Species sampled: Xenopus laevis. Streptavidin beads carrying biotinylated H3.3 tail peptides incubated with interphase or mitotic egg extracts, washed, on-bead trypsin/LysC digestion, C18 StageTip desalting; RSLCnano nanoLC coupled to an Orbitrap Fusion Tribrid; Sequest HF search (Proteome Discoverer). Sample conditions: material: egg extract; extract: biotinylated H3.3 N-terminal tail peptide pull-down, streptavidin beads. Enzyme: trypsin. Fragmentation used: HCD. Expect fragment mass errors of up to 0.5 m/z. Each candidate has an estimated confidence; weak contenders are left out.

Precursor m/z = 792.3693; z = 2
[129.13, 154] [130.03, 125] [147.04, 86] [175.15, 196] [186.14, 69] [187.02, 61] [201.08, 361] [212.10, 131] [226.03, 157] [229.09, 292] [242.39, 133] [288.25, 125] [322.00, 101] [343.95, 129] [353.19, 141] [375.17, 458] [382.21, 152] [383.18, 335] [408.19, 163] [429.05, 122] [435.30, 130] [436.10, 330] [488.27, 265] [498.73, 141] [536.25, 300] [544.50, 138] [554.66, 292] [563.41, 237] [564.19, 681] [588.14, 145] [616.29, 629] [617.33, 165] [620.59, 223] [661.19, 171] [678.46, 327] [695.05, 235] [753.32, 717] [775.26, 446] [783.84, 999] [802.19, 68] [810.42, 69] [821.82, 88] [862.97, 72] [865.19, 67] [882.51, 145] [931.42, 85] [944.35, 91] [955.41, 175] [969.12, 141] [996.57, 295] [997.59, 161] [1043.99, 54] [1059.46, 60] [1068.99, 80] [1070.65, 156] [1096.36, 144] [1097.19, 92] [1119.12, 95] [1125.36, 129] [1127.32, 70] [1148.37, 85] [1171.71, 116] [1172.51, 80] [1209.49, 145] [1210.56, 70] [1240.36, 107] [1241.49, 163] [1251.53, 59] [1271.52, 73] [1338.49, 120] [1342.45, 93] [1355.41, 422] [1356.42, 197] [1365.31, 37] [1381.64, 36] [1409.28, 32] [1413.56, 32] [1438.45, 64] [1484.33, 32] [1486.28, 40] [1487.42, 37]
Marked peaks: [(175.15, "y1"), (288.25, "y2"), (375.17, "y3"), (488.27, "y4"), (616.29, "y5"), (753.32, "y6"), (882.51, "y7"), (996.57, "y8"), (498.73, "y8(2+)"), (1125.36, "y9"), (563.41, "y9(2+)"), (1240.36, "y10"), (1355.41, "y11"), (678.46, "y11(2+)"), (229.09, "b2"), (343.95, "b3"), (588.14, "b5"), (1096.36, "b9"), (1209.49, "b10"), (1338.49, "y11-NH3"), (201.08, "a2"), (1381.64, "a12"), (617.33, "y5 iso1"), (997.59, "y8 iso1"), (1097.19, "b9 iso1"), (1210.56, "b10 iso1"), (1356.42, "y11 iso1")]
Sequence: VEDDENEHQLSLR [secure, 99%]
Modifications: none
Calculated mass: 1582.7223 Da
Precursor error: +1.1 ppm
Share of listed intensity explained: 43%
Bonds covered: 11 of 12
Observed mass: 1582.724 Da